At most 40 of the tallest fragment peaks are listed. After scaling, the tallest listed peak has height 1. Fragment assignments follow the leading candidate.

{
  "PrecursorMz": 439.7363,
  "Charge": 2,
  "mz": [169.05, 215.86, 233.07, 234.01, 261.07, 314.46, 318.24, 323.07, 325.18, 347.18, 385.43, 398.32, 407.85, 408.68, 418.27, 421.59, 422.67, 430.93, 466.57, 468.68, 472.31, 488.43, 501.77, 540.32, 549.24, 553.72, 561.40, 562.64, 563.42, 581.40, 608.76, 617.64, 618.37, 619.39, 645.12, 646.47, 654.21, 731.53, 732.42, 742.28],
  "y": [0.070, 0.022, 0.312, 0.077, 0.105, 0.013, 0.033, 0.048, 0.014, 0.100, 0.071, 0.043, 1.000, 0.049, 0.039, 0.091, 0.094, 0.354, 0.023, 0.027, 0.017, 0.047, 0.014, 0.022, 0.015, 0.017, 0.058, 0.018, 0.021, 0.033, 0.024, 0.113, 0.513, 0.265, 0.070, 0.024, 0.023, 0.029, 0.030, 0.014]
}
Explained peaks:
347.18,y3 +LSK
418.27,y4 +A
561.40,y5 +E(+14.02)
618.37,y6 +G
731.53,y7 +L
261.07,b2 +M(+15.99)L
318.24,b3 +G
732.42,b7
233.07,a2
430.93,p-H2O^2+
619.39,y6 isotope
Hits: {"M(+15.99)LGE(+14.02)ALSK": 0.90}
Mods: oxidation on M1 and methylation on E4; Molecular formula: C37H67N9O13S; Explained intensity: 46%; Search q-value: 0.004; Protein: Prohibitin-2 (PHB2, Q99623); Measured neutral mass: 877.458 Da; Stretches of unproven order: L6-S7

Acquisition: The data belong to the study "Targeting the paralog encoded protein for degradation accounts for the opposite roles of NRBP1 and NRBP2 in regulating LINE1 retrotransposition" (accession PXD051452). Species sampled: Homo sapiens. Experimental condition: strain: MCF-7; material: cells; extract: immunoprecipitate, in-gel trypsin digest. Proteolytic enzyme: trypsin. Low-resolution MS/MS; allow 0.5 m/z on fragment masses.